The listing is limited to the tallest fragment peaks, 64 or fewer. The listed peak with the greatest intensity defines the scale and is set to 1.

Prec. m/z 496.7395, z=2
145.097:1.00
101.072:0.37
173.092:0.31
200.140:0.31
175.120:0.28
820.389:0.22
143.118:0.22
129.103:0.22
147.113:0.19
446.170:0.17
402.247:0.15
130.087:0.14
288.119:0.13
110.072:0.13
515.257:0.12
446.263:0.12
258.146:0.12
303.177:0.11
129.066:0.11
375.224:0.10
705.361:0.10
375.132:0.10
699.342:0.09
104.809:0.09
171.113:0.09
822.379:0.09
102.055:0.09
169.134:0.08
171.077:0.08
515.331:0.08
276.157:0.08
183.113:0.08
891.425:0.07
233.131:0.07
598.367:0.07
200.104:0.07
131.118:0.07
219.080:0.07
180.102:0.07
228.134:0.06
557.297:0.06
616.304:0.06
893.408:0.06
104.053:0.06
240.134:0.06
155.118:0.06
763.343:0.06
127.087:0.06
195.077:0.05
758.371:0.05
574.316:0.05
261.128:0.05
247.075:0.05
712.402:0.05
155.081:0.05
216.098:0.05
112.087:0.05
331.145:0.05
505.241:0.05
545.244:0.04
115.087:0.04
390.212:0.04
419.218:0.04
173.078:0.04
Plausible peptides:
1) TADMQAVEK: 99%
Mods: none
Monoisotopic mass: 991.4644 Da
Matched intensity: 52%
Backbone bonds with an ion: 8 of 8
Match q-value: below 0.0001
Protein match: Azurin (BB3856, P0A321)
Residues: 74-82
Organism: Bordetella bronchiseptica
Fragment annotation: imm Q = 101.072 | imm E = 102.055 | imm M = 104.053 | y1-18 = 129.103 | y1-17 = 130.087 | a2 = 145.097 | y1 = 147.113 | b2-18 = 155.081 | b2 = 173.092 | y2-18 = 258.146 | y2 = 276.157 | b3 = 288.119 | internal MQA = 331.145 | internal DMQ = 375.132 | y3 = 375.224 | internal ADMQ = 446.170 | y4 = 446.263 | y5-17 = 557.297 | y5 = 574.316 | y6 = 705.361 | y7 = 820.389 | y8 = 891.425

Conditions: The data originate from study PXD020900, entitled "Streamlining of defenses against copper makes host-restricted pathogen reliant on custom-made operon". Organism: Bordetella bronchiseptica. Conditions of this sample: material: cells; medium: Stainer-Scholte medium. The digesting enzyme was trypsin. The instrument was Q Exactive.